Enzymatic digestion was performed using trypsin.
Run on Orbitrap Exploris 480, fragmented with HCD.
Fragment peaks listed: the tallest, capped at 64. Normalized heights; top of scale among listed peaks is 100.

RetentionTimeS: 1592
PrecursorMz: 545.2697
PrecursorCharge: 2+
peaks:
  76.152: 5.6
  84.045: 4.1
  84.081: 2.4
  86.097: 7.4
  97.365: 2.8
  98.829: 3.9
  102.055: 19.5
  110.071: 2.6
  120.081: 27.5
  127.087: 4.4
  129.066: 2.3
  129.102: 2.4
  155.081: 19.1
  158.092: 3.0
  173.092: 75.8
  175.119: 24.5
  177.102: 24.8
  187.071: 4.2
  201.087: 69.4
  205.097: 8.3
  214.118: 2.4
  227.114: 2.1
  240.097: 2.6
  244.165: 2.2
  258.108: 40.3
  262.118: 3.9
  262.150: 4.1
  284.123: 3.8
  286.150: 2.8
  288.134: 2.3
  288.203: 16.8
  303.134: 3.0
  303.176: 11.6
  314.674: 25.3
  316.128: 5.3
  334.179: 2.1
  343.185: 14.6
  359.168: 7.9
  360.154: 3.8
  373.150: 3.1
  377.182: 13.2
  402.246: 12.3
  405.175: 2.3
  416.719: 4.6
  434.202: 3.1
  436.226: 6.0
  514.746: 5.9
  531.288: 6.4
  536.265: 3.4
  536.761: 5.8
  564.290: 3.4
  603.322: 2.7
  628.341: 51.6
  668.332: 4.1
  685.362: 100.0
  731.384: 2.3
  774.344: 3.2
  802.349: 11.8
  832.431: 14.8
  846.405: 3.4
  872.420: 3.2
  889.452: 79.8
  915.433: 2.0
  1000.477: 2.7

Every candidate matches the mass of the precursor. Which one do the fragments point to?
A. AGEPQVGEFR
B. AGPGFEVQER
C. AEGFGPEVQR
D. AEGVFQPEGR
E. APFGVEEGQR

Best fit: C

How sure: almost certain
Ion assignments: immonium E-H2O at 84.05, immonium E at 102.06, immonium F at 120.08, int(GP-CO) at 127.09, int(GP) at 155.08, y1-NH3 at 158.09, a2 at 173.09, y1 at 175.12, int(GF-CO) at 177.10, int(EG) at 187.07, b2 at 201.09, int(GF) at 205.10, b3-H2O at 240.10, b3 at 258.11, int(GFG) at 262.12, int(GPE) at 284.12, y2-NH3 at 286.15, y2 at 303.18, y5^2+ at 314.67, y6-H2O^2+ at 334.18, y6^2+ at 343.19, a4 at 377.18, y3 at 402.25, b4 at 405.18, y7^2+ at 416.72, y8-H2O^2+ at 436.23, y4 at 531.29, p-H2O^2+ at 536.27, p-NH3^2+ at 536.76, y5 at 628.34, y6-NH3 at 668.33, y6 at 685.36, y7 at 832.43, y8-NH3 at 872.42, y8 at 889.45, y9-H2O at 1000.48
Likely also present: SRDQWEIR [z=2] - y2 at 288.20, b3 at 359.17, y4 at 603.32, y5 at 731.38, b6 at 802.35, y6 at 846.41, b7 at 915.43